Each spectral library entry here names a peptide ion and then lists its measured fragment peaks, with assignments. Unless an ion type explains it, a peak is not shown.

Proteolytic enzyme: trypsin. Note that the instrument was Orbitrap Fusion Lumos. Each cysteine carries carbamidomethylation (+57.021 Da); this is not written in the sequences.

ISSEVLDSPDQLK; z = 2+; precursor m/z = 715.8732
* 147.1122 : 10 (y1)
* 173.1281 : 14 (a2)
* 183.1124 : 11 (b2-H2O)
* 201.1229 : 19 (b2)
* 217.0814 : 25 (SE internal)
* 229.1182 : 9 (EV internal)
* 270.1446 : 19 (b3-H2O)
* 286.1035 : 19 (SSE-H2O internal)
* 298.1398 : 9 (SEV-H2O internal)
* 304.1140 : 21 (SSE internal)
* 316.1504 : 18 (SEV internal)
* 341.1453 : 23 (PDQ internal)
* 371.2292 : 10 (y3-NH3)
* 388.2550 : 11 (y3)
* 399.1882 : 14 (b4-H2O)
* 403.1827 : 19 (SSEV internal)
* 417.1962 : 11 (b4)
* 428.1769 : 9 (SPDQ internal)
* 600.3351 : 59 (y5)
* 687.3673 : 76 (y6)
* 802.3937 : 69 (y7)
* 915.4756 : 100 (y8)
* 1014.5519 : 36 (y9)
* 1143.5916 : 12 (y10)
* 1230.6134 : 24 (y11)
* 1317.6552 : 31 (y12)
Confidence in the match: 0.99

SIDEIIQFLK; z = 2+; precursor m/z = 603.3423
* 120.0808 : 6 (F immonium)
* 130.0862 : 3 (y1-NH3)
* 147.1129 : 8 (y1)
* 173.1286 : 100 (a2)
* 201.1236 : 17 (b2)
* 217.0822 : 4 (DE-CO internal)
* 242.1501 : 11 (IQ internal)
* 245.0772 : 16 (DE internal)
* 260.1971 : 5 (y2)
* 276.1359 : 2 (QF internal)
* 316.1511 : 9 (b3)
* 355.2342 : 3 (IIQ internal)
* 358.1612 : 20 (IDE internal)
* 389.2188 : 13 (IQF internal)
* 407.2671 : 16 (y3)
* 445.1932 : 6 (b4)
* 471.2456 : 10 (IDEI internal)
* 502.3032 : 2 (IIQF internal)
* 517.3137 : 3 (y4-H2O)
* 518.2979 : 9 (y4-NH3)
* 535.3249 : 16 (y4)
* 648.4078 : 26 (y5)
* 761.4918 : 18 (y6)
* 890.5316 : 14 (y7)
* 987.5558 : 2 (y8-H2O)
* 1005.5660 : 73 (y8)
Confidence in the match: 0.99